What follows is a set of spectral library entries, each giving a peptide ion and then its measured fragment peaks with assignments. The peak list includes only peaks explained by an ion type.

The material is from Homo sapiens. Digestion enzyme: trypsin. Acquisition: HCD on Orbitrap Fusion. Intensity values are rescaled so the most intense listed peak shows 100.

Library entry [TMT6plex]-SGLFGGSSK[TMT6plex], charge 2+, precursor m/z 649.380
(230.170,100.0) cleaved tag
(289.207,8.0) a1
(317.202,20.9) b1
(374.224,21.0) b2
(376.275,25.5) y1
(459.313,23.5) a3
(463.308,12.9) y2
(487.308,52.6) b3
(550.341,9.6) y3
(606.385,10.6) a4
(607.362,15.5) y4
(634.377,37.4) b4
(640.377,33.6) precursor-H2O++
(664.383,53.5) y5
(691.399,11.8) b5
(748.422,7.7) b6
(811.452,51.6) y6
(835.446,13.5) b7
(922.485,10.2) b8
(924.535,10.3) y7
(981.560,27.4) y8
Confidence in the match: 99%

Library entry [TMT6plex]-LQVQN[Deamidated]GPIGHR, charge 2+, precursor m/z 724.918
(110.071,26.9) immonium H
(175.119,27.4) y1
(230.170,50.5) cleaved tag
(315.258,16.3) a1
(343.254,20.0) b1
(471.313,21.2) b2
(570.381,12.8) b3
(636.357,100.0) y6
(698.440,7.6) b4
(715.906,10.5) precursor-H2O++
(716.402,29.6) precursor-NH3++
(813.467,77.3) b5
(870.494,11.2) b6
(879.446,10.3) y8
(978.510,11.7) y9
(1080.630,9.4) b8
(1106.572,21.4) y10
(1137.649,9.5) b9
(1274.703,9.6) b10
Confidence in the match: 90%

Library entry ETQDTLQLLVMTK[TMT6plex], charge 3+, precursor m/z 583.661
(101.071,6.3) immonium Q
(104.053,7.8) immonium M
(230.170,22.6) cleaved tag
(242.150,5.7) internal LQ
(376.275,54.7) y1
(477.323,79.1) y2
(557.220,15.3) b5-H2O
(575.230,7.4) b5
(590.354,10.1) y3-H2O
(608.364,100.0) y3
(670.304,11.7) b6-H2O
(688.315,8.7) b6
(689.425,5.9) y4-H2O
(707.432,61.2) y4
(798.363,9.3) b7-H2O
(816.372,21.9) b7
(820.516,12.8) y5
(911.446,16.7) b8-H2O
(929.457,20.0) b8
Confidence in the match: 99%

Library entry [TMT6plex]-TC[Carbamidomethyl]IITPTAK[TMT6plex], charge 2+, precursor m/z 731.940
(230.170,58.8) cleaved tag
(303.223,9.6) a1
(331.218,21.6) b1
(376.276,37.4) y1
(447.313,11.8) y2
(491.249,33.4) b2
(548.360,6.1) y3
(576.338,24.5) a3
(604.333,49.0) b3
(645.414,100.0) y4
(689.423,7.7) a4
(717.418,60.0) b4
(722.936,21.5) precursor-H2O++
(746.461,57.8) y5
(790.473,5.7) a5
(800.451,6.1) b5-H2O
(818.465,61.5) b5
(859.546,36.3) y6
(972.632,10.1) y7
(1016.564,6.0) b7
(1087.599,8.8) b8
(1132.660,18.6) y8
Confidence in the match: 99%

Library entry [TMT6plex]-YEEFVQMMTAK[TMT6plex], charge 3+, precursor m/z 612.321
(101.071,9.5) immonium Q
(104.053,16.2) immonium M
(120.081,16.5) immonium F
(228.134,6.0) internal VQ
(230.170,9.8) cleaved tag
(376.275,31.0) y1
(393.232,2.2) b1
(447.313,40.2) y2
(460.748,3.0) y6-H2O++
(522.274,4.7) b2
(530.352,2.6) y3-H2O
(548.361,68.8) y3
(623.324,2.7) a3
(651.319,39.1) b3
(661.390,6.9) y4-H2O
(679.401,33.7) y4
(770.392,9.2) a4
(792.432,5.6) y5-H2O
(798.388,100.0) b4
(810.442,24.2) y5
(869.461,5.5) a5
(897.456,48.9) b5
(921.475,4.0) y6-NH3
(938.501,4.6) y6
(997.519,4.8) a6
(1025.515,49.7) b6
(1156.552,7.9) b7
Confidence in the match: 99%